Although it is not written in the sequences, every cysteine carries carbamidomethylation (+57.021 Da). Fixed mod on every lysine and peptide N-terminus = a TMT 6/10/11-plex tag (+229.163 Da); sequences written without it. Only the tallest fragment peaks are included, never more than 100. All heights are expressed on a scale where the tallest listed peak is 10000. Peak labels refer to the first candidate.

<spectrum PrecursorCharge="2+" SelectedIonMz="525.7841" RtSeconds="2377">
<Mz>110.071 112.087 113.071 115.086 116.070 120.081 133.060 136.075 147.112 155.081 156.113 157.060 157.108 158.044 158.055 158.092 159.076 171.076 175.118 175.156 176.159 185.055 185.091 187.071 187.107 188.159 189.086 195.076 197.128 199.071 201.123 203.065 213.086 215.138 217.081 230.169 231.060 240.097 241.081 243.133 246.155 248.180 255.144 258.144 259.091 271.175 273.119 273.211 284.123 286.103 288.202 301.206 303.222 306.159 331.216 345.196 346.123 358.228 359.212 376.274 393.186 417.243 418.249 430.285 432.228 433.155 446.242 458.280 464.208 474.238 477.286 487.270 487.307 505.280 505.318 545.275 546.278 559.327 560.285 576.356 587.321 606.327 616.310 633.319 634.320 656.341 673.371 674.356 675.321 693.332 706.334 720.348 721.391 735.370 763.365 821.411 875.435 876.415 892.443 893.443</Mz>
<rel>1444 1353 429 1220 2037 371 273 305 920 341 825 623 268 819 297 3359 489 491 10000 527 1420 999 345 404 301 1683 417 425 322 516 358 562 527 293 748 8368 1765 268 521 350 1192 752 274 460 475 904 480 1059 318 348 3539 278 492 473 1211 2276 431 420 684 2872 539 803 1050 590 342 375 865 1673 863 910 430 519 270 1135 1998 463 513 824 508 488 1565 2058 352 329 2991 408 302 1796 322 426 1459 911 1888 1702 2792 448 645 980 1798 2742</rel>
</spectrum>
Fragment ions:
175.118	y(1)
288.202	y(2)
417.243	y(3)
633.319	y(5)
720.348	y(6)
331.216	b(1)
418.249	b(2)
505.280	b(3)
634.320	b(4)
763.365	b(5)
157.108	y(1)-H2O
158.092	y(1)-NH3
271.175	y(2)-NH3
487.270	b(3)-H2O
616.310	b(4)-H2O
303.222	a(1)
477.286	a(3)
606.327	a(4)
735.370	a(5)
346.123	int. SEE
433.155	int. SSEE
112.087	imm. R-NH3
230.169	intact tag
Interpretation: TSSEELR, secure, 99%
Modified residues: only the fixed ones
Elemental formula: C40[13C]4H76N11[15N]O17
Calculated mass: 1049.5556 Da
Matched intensity: 42%
Bonds covered: 6 of 6
Stretches of unproven order: none

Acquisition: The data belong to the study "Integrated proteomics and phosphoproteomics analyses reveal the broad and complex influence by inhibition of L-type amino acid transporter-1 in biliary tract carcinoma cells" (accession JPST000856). Source species: Homo sapiens. Cleavage enzyme: trypsin. Spectra from Q Exactive.